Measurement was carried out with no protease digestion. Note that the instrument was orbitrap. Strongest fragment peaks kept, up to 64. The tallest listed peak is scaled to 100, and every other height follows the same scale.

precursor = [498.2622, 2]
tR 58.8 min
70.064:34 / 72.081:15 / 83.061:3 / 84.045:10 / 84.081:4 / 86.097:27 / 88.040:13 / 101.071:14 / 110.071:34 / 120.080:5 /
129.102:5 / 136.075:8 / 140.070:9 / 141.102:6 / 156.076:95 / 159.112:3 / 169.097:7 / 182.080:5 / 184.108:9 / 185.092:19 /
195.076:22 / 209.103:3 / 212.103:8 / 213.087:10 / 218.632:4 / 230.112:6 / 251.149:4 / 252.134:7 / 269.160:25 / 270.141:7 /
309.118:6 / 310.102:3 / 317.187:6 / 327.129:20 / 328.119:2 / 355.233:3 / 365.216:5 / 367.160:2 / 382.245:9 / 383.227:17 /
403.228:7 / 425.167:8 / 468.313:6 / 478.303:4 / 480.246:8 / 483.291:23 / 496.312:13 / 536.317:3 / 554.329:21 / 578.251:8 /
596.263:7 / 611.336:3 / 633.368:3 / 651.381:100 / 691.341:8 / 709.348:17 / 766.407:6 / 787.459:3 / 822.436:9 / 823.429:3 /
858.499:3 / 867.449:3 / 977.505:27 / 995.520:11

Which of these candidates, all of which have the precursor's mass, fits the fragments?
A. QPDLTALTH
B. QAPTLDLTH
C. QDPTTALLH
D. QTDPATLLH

It is D, QTDPATLLH.

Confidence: 99%
Fragment ions: 70.064 = Imm-P; 84.045 = Imm-Q-NH3; 86.097 = Imm-L/I; 88.040 = Imm-D; 101.071 = a1; 110.071 = Imm-H; 141.102 = int(PA-CO); 156.076 = y1; 169.097 = int(PA); 212.103 = b2-H2O; 213.087 = b2-NH3; 230.112 = b2; 251.149 = y2-H2O; 269.160 = y2; 317.187 = y6-H2O 2+; 327.129 = b3-H2O; 382.245 = y3; 383.227 = int(PATL); 425.167 = b4-NH3; 483.291 = y4; 496.312 = int(PATLL); 536.317 = y5-H2O; 554.329 = y5; 596.263 = b6-H2O; 633.368 = y6-H2O; 651.381 = y6; 709.348 = b7-H2O; 766.407 = y7; 822.436 = b8-H2O; 867.449 = y8; 995.520 = prec